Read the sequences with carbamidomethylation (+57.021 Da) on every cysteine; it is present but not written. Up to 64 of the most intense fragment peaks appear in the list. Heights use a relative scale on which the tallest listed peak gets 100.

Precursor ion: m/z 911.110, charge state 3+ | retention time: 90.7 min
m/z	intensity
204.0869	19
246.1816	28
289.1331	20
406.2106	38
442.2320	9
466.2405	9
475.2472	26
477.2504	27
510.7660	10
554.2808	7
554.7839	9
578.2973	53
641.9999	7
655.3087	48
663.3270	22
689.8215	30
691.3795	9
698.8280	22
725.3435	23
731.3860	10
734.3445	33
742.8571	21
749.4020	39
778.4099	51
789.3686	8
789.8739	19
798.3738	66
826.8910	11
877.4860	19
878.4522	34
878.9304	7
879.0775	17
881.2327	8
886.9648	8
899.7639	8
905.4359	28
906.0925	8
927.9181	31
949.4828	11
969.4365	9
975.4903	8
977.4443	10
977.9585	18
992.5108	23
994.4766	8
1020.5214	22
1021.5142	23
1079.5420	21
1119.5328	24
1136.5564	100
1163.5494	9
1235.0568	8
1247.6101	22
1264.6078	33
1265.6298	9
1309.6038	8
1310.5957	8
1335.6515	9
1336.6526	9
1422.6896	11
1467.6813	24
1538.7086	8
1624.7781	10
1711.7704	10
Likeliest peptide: RKGGSYTQAASSDSAQGSDVSLTACKV 99%
PTMs: only the fixed ones
Chemical formula: C110H183N35O44S
Monoisotopic mass: 2730.2879 Da
Explained intensity: 79%
Backbone bonds with an ion: 17 of 26
Stretches of unproven order: R1-Q8, S12-D13, K26-V27
Identified fragments:
y(2)	246.1816
y(3)	406.2106
y(4)	477.2504
y(5)	578.2973
y(6)	691.3795
y(7)	778.4099
y(8)	877.4860
y(9)	992.5108
y(10)	1079.5420
y(11)	1136.5564
y(12)	1264.6078
y(13)	1335.6515
y(14)	1422.6896
y(17)	1711.7704
b(8)	878.4522
b(9)	949.4828
b(9)^2+	475.2472
b(10)	1020.5214
b(10)^2+	510.7660
b(11)^2+	554.2808
b(13)	1309.6038
b(13)^2+	655.3087
b(14)^2+	698.8280
b(15)	1467.6813
b(15)^2+	734.3445
b(16)^2+	798.3738
b(17)^2+	826.8910
b(19)^2+	927.9181
b(20)^2+	977.4443
b(24)^2+	1163.5494
y(9)-NH3	975.4903
y(11)-NH3	1119.5328
y(12)-NH3	1247.6101
b(9)-H2O^2+	466.2405
b(14)-H2O^2+	689.8215
b(15)-H2O^2+	725.3435
b(16)-H2O^2+	789.3686
b(16)-NH3^2+	789.8739
b(25)-NH3^2+	1235.0568
precursor-NH3^3+	905.4359
int(CK)	289.1331
b(11)^2+ isotope	554.7839
b(13) isotope	1310.5957
y(13) isotope	1336.6526

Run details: The origin of the sample is Homo sapiens. Conditions of this sample: material: glioblastoma cell line cells. Fragmentation method: HCD.